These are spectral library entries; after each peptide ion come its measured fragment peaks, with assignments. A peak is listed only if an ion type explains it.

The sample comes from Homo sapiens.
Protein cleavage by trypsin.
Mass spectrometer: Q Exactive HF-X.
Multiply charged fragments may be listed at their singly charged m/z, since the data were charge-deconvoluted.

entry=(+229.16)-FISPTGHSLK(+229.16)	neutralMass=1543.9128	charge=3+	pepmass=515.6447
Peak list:
(110.071 100)[imm(H)] (120.081 7)[imm(F)] (230.170 66)[whole tag] (348.223 6)[y4-H2O++] (376.276 48)[y1] (377.238 19)[b1]
(489.360 19)[y2] (490.322 18)[b2] (576.392 46)[y3] (577.355 35)[b3] (775.455 10)[b5] (832.477 24)[b6]
(1038.557 7)[b8-H2O]
$$$$
Estimated confidence: almost certain, 99%

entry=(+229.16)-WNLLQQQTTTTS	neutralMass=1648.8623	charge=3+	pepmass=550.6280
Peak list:
(101.071 16)[imm(Q)] (106.050 19)[y1] (185.092 24)[internal-TT-H2O] (189.087 8)[y2-H2O] (203.103 6)[internal-TT] (207.098 15)[y2]
(230.170 39)[whole tag] (257.125 9)[internal-QQ] (416.249 14)[b1] (502.297 6)[a2] (530.293 100)[b2] (615.383 27)[a3]
(643.377 86)[b3] (756.462 33)[b4] (884.520 9)[b5] (885.524 10)[b5 isotope]
$$$$
Estimated confidence: almost certain, 99%

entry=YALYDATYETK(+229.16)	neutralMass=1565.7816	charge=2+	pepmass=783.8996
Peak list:
(136.076 66)[imm(Y)] (157.134 7)[internal-AL-CO] (185.129 4)[internal-AL] (207.113 48)[a2] (230.170 53)[whole tag] (235.108 100)[b2]
(237.124 4)[internal-TY-CO] (249.160 17)[internal-LY-CO] (265.119 5)[internal-TY] (270.109 7)[internal-DAT-H2O] (277.155 7)[internal-LY] (279.098 17)[internal-YD]
(288.119 4)[internal-DAT] (293.113 4)[internal-YE] (348.192 17)[b3] (350.135 15)[internal-YDA] (376.276 38)[y1] (392.182 13)[internal-LYD]
(477.323 50)[y2] (588.355 7)[y3-H2O] (606.366 43)[y3] (769.430 44)[y4] (870.477 34)[y5] (941.515 25)[y6]
(1056.541 25)[y7] (1219.605 12)[y8]
$$$$
Estimated confidence: almost certain, 99%

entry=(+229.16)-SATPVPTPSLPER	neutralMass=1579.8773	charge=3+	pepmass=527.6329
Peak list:
(171.113 19)[internal-TP-CO] (175.119 24)[y1] (199.108 14)[internal-TP] (230.170 64)[whole tag] (349.695 14)[y6++] (384.188 22)[y3-NH3]
(388.239 21)[b2] (401.214 18)[y3] (471.276 38)[b3-H2O] (489.287 100)[b3] (601.330 17)[y5] (657.413 21)[a5]
(685.408 22)[b5] (698.383 45)[y6] (878.469 10)[y8-H2O] (896.482 34)[y8]
$$$$
Estimated confidence: almost certain, 99%